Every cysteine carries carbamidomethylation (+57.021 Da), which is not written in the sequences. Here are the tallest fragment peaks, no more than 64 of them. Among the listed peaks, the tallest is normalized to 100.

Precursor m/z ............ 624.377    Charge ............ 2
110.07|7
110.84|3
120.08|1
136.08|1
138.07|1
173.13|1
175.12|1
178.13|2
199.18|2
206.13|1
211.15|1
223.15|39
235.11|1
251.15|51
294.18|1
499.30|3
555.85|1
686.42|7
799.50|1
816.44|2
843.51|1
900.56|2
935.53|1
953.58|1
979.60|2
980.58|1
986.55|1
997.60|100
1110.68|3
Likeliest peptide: HLPTLPTLLSR, 0.99
Chemical formula: C57H98N16O15; Theoretical neutral mass: 1246.7398 Da; Intensity explained: 91%
Labelled peaks:
175.12 y1+ +R
686.42 y6+
799.50 y7+ +L
900.56 y8+ +T
997.60 y9+ +P
499.30 y9++
1110.68 y10+ +L
555.85 y10++
251.15 b2+ +HL
980.58 y9-NH3+
223.15 a2+
211.15 internal LP
110.07 H immonium

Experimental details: How were the spectra acquired? On Orbitrap Fusion ETD, using HCD. These are synthetic peptides, not a digest.